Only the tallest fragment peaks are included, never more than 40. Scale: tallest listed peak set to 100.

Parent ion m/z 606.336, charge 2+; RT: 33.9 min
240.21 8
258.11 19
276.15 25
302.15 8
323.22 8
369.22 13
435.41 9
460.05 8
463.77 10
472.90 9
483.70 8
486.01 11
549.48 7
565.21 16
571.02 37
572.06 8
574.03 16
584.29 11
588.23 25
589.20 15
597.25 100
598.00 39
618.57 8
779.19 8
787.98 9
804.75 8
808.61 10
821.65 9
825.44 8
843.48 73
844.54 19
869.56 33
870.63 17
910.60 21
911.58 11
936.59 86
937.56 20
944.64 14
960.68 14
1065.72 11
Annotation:
597.25,precursor-H2O++
936.59,b9+
843.48,y7+
276.15,y2+
937.56,b9+ iso1
844.54,y7+ iso1
258.11,y2-H2O+
944.64,y8+
369.22,b4+
1065.72,b10+
472.90,y8++
821.65,b8+
240.21,a3+
825.44,y7-H2O+
Leading candidate: [Delta:H(2)C(2)]-AGLTPNKLDEK (confidence 50%)
Precursor neutral mass: 1210.657 Da

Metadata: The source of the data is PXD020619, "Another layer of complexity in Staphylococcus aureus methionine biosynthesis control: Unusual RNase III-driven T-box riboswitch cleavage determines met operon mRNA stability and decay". Taxon: Staphylococcus aureus subsp. aureus str. Newman. The sample: strain: Newman; material: cells; medium: chemically defined medium without methionine; treatment: methionine addition after methionine deprivation; dose: 10 mM methionine; time: 240 min after methionine addition; method: Orbitrap Elite, label-free. Proteolysis: trypsin. How were the ions fragmented? By CID. Fragments were measured at unit resolution, so match them within 0.5 m/z.